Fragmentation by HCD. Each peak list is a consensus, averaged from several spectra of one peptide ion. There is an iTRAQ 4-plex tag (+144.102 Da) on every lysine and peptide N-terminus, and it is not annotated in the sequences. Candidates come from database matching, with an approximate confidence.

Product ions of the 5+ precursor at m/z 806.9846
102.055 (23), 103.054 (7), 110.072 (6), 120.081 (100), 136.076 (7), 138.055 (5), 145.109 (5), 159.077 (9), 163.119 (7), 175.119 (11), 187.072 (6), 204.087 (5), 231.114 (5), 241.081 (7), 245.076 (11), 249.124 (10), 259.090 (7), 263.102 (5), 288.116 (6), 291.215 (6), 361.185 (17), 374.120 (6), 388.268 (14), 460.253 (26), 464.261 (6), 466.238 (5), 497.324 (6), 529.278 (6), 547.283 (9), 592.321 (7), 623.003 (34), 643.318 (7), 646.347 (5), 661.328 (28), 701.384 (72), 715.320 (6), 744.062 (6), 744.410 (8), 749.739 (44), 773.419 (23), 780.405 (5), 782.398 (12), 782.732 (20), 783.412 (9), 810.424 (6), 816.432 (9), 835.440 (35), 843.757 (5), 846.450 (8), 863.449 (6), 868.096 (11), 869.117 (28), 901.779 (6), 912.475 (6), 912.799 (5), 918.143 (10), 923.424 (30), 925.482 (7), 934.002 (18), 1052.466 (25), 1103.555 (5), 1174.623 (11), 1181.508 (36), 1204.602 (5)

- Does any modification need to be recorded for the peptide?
  Yes, the following: phosphorylation on S18.

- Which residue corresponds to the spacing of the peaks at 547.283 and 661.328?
  The gap amounts to 114.045; the matching residue is asparagine (N) at residue mass 114.043.

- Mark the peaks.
  175.119: y1 +R
464.261: y4 +AAF
592.321: y5 +Q
1174.623: y11
701.384: y13^2 +AR
934.002: y17^2
623.003: y17^3
782.398: y21^3
868.096: y24^3 +GEA
901.779: y25^3 +T
361.185: b2 +TD
460.253: b3 +V
547.283: b4 +S
661.328: b5 +N
923.424: b7 +FD
1052.466: b8 +E
1181.508: b9 +E
925.482: y17-17^2
529.278: b4-18
643.318: b5-18
159.077: int(TG)
187.072: int(GE)
231.114: int(FT-18)
241.081: int(EE-18)
245.076: int(DE)
249.124: int(FT)
259.090: int(EE)
263.102: int(FD)
288.116: int(TGE)
374.120: int(DEE)
466.238: int(PPRD)
102.055: immonium E
120.081: immonium F
145.109: whole tag
782.732: y21^3 isotope

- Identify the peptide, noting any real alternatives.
  TDVSNFDEEFTGEAPTLS[+79.9663]PPRDARPLTAAEQAAFR
Confidence: 0.85
Competing matches: TDVSNFDEEFTGEAPT[+79.9663]LSPPRDARPLTAAEQAAFR (0.05); TDVSNFDEEFT[+79.9663]GEAPTLSPPRDARPLTAAEQAAFR (0.05)
These differ only in where the modification sits.